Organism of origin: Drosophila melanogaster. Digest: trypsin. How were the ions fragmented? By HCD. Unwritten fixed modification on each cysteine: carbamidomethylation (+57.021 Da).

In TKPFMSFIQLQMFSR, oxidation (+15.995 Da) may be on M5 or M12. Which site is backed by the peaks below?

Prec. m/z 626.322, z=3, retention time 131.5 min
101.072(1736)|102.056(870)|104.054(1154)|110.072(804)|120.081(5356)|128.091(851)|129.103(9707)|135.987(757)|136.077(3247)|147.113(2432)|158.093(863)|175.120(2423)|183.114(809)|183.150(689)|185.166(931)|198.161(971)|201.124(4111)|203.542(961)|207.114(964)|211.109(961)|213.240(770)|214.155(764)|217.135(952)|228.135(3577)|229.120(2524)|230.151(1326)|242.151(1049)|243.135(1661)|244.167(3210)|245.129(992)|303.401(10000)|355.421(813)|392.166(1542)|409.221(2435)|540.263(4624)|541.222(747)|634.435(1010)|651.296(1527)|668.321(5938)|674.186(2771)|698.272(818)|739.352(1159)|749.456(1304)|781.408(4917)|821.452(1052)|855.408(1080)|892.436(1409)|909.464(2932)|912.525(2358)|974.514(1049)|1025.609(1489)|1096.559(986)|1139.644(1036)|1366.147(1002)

Take y4 at 540.263, y5 at 668.321 and y6 at 781.408: this evidence fits M5 and not M12. Modification site M5, peptide TKPFM(ox)SFIQLQMFSR.

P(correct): 99%
Fragment annotation:
* 668.321 = y5
* 120.081 = imm(F)
* 781.408 = y6
* 540.263 = y4
* 909.464 = y7
* 409.221 = y3
* 175.120 = y1
* 101.072 = imm(Q)
* 392.166 = internal PFM(ox)
* 651.296 = y5-NH3
* 892.436 = y7-NH3
* 230.151 = b2
* 739.352 = internal PFM(ox)SFI
* 104.054 = imm(M)
* 855.408 = b7
* 1096.559 = b9
* 158.093 = y1-NH3